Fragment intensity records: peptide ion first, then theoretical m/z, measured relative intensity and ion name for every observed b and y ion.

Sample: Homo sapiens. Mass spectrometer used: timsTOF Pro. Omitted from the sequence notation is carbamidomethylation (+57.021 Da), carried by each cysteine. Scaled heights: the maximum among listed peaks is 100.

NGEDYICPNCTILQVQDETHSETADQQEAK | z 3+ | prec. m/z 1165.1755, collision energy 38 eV
> 301.1143/47 = b3
> 416.1412/81 = b4
> 579.2045/50 = b5
> 603.3097/71 = y5
> 692.2886/80 = b6
> 789.3737/39 = y7
> 852.3193/61 = b7
> 890.4214/100 = y8
> 1063.4149/40 = b9
> 1216.0558/60 = y21^2
> 1321.6035/64 = y23^2
> 1353.0763/63 = b23^2
> 1401.6189/41 = y24^2

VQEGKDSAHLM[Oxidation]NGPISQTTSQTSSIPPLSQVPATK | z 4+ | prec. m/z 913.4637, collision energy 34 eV
> 416.2504/77 = y4
> 470.7767/50 = y9^2
> 519.3031/100 = y10^2
> 542.2933/24 = b5
> 692.3197/45 = b13^2
> 730.4094/46 = y7
> 797.3881/55 = b15^2
> 840.9041/55 = b16^2
> 843.4935/48 = y8
> 940.5462/27 = y9
> 955.4573/39 = b18^2
> 1037.5990/83 = y10
> 1049.4971/47 = b20^2
> 1065.5323/12 = b10
> 1113.5264/24 = b21^2
> 1150.6830/45 = y11
> 1237.7151/50 = y12
> 1307.6243/26 = b25^2
> 1324.7471/18 = y13
> 1326.6107/39 = b12

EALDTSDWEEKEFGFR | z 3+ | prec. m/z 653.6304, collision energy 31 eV
> 379.2088/36 = y3
> 456.7323/36 = y7^2
> 521.2536/32 = y8^2
> 526.2772/59 = y4
> 530.2457/17 = b5
> 614.2933/30 = y9^2
> 617.2777/21 = b6
> 655.3198/43 = y5
> 671.8068/24 = y10^2
> 715.3228/68 = y11^2
> 765.8466/100 = y12^2
> 783.4148/38 = y6
> 819.3519/6 = b14^2
> 823.3601/72 = y13^2
> 879.9021/42 = y14^2
> 912.4574/20 = y7
> 915.4207/21 = y15^2
> 918.3840/21 = b8
> 1041.5000/6 = y8
> 1227.5793/7 = y9
> 1342.6062/13 = y10